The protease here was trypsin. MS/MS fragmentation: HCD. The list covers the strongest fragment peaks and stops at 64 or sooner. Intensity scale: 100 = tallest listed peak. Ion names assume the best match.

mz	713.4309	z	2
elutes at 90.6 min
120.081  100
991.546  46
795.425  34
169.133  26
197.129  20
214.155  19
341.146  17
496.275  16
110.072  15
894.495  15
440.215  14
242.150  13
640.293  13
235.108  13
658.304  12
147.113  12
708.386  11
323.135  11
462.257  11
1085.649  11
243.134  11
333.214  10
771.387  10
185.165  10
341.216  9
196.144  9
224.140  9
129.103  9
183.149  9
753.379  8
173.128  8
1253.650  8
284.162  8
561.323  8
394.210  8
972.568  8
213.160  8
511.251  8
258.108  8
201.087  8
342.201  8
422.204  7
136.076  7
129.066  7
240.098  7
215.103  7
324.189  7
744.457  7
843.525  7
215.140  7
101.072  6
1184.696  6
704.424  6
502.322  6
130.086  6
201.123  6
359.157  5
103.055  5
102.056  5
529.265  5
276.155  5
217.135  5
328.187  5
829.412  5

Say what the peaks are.
- 147.113: y1
- 276.155: y2
- 502.322: y4
- 744.457: y6
- 843.525: y7
- 972.568: y8
- 1085.649: y9
- 1184.696: y10
- 242.150: b2
- 341.216: b3
- 129.103: y1-H2O
- 130.086: y1-NH3
- 224.140: b2-H2O
- 324.189: b3-NH3
- 101.072: a1
- 214.155: a2
- 704.424: precursor-H2O 2+
- 102.056: E immonium

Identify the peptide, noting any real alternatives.
QLVLEVIELLEK - almost certain

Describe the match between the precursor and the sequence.
The mass error is -1.3 ppm, as the calculated m/z is 713.4318.

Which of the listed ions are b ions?
b2 and b3.

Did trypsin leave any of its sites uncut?
There are none.

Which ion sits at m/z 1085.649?
The peak at m/z 1085.649 belongs to y9, i.e. the last 9 residues (LEVIELLEK), charge 1+.